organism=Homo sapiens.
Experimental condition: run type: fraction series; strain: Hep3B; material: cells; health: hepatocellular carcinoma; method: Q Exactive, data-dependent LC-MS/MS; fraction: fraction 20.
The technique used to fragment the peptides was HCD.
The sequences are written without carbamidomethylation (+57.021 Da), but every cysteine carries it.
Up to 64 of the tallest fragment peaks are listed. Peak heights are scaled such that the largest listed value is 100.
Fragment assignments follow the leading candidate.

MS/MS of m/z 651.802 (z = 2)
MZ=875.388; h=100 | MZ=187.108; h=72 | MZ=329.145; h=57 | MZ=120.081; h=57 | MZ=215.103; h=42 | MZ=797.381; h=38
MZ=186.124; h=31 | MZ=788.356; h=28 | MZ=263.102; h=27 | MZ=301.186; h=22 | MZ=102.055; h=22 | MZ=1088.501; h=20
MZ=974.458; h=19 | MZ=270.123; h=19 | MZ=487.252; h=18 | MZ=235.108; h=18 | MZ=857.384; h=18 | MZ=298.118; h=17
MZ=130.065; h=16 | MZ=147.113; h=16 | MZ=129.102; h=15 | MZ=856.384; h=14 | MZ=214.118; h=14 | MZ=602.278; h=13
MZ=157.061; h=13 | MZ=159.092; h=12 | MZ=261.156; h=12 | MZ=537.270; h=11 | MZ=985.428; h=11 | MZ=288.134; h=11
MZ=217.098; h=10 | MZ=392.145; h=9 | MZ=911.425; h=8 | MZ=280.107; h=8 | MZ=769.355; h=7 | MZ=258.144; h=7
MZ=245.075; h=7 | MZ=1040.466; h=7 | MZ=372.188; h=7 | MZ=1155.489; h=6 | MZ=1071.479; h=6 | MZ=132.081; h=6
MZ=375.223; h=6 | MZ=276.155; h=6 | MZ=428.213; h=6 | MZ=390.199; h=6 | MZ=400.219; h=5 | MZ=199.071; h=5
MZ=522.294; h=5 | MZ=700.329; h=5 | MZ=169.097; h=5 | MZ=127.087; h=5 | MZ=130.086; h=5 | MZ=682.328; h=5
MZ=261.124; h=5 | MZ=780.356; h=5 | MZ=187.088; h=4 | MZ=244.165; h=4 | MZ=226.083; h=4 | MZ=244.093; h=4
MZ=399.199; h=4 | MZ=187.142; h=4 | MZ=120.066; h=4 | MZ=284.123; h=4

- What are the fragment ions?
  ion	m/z
y1 +K	147.113
y2 +P	244.165
y3 +G	301.186
y5 +GE	487.252
y6 +D	602.278
y7 +W	788.356
y8 +S	875.388
y9 +V	974.458
y10 +N	1088.501
b2 +DV	215.103
b3 +N	329.145
b4 +V	428.213
y1-H2O	129.102
y1-NH3	130.086
y8-H2O	857.384
y10-NH3	1071.479
a2	187.108
a4	400.219
internal-VN-CO	186.124
internal-VN	214.118
internal-GEG-H2O	226.083
internal-GEG	244.093
internal-EGP	284.123
Imm-E	102.055
Imm-W	159.092

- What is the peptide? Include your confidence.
  DVNVSWDGEGPK (0.99)

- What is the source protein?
  Pyruvate dehydrogenase protein X component, mitochondrial (PDHX, O00330), residues 345 to 356.

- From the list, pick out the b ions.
  b2, b3 and b4.

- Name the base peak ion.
  m/z: 875.388 | Ion: y8 | Description: the last 8 residues (SWDGEGPK), charge 1+

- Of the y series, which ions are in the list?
  y1, y2, y3, y5, y6, y7, y8, y9 and y10.